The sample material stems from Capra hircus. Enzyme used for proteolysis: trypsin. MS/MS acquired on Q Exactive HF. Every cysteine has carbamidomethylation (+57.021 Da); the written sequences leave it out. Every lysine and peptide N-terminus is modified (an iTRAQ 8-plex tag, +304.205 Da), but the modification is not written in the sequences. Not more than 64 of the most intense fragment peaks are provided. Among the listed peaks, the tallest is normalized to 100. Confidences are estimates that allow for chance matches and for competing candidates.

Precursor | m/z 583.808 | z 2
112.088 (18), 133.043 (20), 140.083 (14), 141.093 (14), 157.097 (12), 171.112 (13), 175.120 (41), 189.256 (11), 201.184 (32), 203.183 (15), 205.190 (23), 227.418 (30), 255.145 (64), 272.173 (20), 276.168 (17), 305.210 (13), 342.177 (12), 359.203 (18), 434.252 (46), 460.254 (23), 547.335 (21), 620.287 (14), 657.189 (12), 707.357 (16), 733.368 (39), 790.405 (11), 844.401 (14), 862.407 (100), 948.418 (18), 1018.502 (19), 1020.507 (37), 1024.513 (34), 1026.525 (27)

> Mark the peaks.
175.120 [y1 +R] | 272.173 [y2 +P] | 359.203 [y3 +S] | 460.254 [y4 +T] | 620.287 [y5 +C] | 733.368 [y6 +L] | 434.252 [b1 +E] | 547.335 [b2 +L] | 707.357 [b3 +C] | 255.145 [y2-NH3] | 342.177 [y3-NH3] | 790.405 [b4-H2O] | 112.088 [Imm-R-NH3] | 133.043 [Imm-C(cam)]

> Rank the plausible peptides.
#1 ELCTSPR (0.99)